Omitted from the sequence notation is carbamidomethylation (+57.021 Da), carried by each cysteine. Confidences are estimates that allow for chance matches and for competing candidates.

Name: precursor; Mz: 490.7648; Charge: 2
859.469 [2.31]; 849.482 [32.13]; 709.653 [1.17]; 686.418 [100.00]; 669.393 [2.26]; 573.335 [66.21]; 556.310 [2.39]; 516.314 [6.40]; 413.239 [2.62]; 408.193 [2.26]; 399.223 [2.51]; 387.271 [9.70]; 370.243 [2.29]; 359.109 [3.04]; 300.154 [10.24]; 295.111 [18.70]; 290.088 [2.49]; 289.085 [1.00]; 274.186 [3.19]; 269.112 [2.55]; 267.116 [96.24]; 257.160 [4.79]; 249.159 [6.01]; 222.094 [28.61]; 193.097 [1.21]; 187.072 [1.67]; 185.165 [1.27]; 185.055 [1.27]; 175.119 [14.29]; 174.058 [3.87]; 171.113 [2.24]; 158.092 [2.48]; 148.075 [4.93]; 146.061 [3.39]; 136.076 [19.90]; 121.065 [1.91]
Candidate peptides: {"MYLGELVR": "50%", "MYLGEIVR": "50%"}
Mass alone cannot separate the I and L versions.
Interpreted peaks for the first candidate: 136.076 (immonium Y), 158.092 (y(1)-NH3), 171.113 (internal LG), 175.119 (y(1)), 187.072 (internal GE), 257.160 (y(2)-NH3), 267.116 (a(2)), 274.186 (y(2)), 295.111 (b(2)), 300.154 (internal LGE), 370.243 (y(3)-NH3), 387.271 (y(3)), 399.223 (internal GELV), 408.193 (b(3)), 413.239 (internal LGEL), 516.314 (y(4)), 556.310 (y(5)-NH3), 573.335 (y(5)), 669.393 (y(6)-NH3), 686.418 (y(6)), 849.482 (y(7))

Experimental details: Sampled organism(s): Homo sapiens. Fragment ions were generated by HCD.